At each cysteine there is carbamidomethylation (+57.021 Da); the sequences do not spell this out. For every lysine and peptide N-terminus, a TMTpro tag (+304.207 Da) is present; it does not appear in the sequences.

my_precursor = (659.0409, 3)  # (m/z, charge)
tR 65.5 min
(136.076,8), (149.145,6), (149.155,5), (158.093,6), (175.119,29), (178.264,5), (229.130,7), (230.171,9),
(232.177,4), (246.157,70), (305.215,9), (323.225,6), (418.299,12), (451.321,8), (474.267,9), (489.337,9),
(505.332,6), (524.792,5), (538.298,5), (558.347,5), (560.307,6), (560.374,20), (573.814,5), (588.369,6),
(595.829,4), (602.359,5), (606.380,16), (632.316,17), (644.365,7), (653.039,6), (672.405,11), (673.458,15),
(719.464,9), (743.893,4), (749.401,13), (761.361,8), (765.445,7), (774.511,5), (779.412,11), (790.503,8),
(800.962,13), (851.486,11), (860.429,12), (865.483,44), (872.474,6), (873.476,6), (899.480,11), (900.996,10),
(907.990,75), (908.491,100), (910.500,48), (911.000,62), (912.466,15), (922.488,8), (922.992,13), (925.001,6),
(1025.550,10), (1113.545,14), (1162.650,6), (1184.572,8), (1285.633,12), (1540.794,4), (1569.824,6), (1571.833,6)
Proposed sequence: LAALTAGGRVEWAEAR
Probability: 99%
Lower-ranked matches: none found
Theoretical neutral mass: 1974.0971 Da
Precursor error: +1.9 ppm
Explained intensity: 40%
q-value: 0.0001
Protein: Carnitine O-palmitoyltransferase 1, muscle isoform (Cpt1b, Q924X2)
Location: 381-396
Neutral mass: 1974.101 Da
Fragment annotation: 158.09: y1-NH3, 175.12: y1, 229.13: y2-NH3, 246.16: y2, 305.22: cleaved tag, 418.30: b1, 489.34: b2, 558.35: b9²⁺, 560.37: b3, 632.32: y5, 653.04: p-H2O³⁺, 672.41: b11²⁺, 673.46: b4, 743.89: y14²⁺, 761.36: y6, 765.45: b12²⁺, 774.51: b5, 779.41: y15²⁺, 800.96: b13²⁺, 860.43: y7, 865.48: b14²⁺, 901.00: b15²⁺, 1113.55: y10-NH3, 1285.63: y12-NH3, 1540.79: y15-NH3

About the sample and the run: The specimen is from Mus musculus. Recorded for this sample: material: heart. Proteolysis was carried out with trypsin. MS/MS on Orbitrap Fusion Lumos, fragmentation by HCD.